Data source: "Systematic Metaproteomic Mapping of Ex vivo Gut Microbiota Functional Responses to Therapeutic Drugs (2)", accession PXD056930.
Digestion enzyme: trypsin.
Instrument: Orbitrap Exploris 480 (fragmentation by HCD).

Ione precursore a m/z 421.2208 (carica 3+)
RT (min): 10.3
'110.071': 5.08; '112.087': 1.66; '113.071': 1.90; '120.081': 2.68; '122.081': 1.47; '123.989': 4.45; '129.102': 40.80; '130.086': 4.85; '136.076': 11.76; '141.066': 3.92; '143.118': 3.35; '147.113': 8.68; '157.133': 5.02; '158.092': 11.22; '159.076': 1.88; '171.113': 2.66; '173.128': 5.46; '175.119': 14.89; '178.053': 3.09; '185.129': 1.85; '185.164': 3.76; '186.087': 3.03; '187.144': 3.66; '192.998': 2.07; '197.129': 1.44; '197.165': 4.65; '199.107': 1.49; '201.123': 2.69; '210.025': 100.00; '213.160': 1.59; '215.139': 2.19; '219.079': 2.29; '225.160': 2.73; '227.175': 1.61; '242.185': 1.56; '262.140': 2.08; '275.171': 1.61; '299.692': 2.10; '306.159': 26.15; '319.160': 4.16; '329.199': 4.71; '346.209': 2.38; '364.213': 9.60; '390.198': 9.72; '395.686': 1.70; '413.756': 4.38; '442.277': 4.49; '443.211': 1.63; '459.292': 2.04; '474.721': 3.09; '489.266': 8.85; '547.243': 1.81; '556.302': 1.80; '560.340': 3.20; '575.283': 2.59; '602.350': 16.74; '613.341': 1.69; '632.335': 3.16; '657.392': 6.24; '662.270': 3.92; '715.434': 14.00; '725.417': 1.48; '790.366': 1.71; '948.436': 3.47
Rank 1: ITVGTKDENER
Est. probability: 90%
Lower-ranked matches: none found
PTMs: none | Formula: C51H88N16O21 | Calculated mass: 1260.6310 Da | Intensity explained: 12% | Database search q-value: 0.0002 | Residues the ladder does not order: I1-T2, G4-T5, E8-E10
Peak identities: imm. R-17 = 112.09, y1-17 = 158.09, y1 = 175.12, a2 = 187.14, b2-18 = 197.13, b2 = 215.14, y6(2+) = 395.69, y8(2+) = 474.72, y4 = 547.24, y5 = 662.27, y6 = 790.37, y8 = 948.44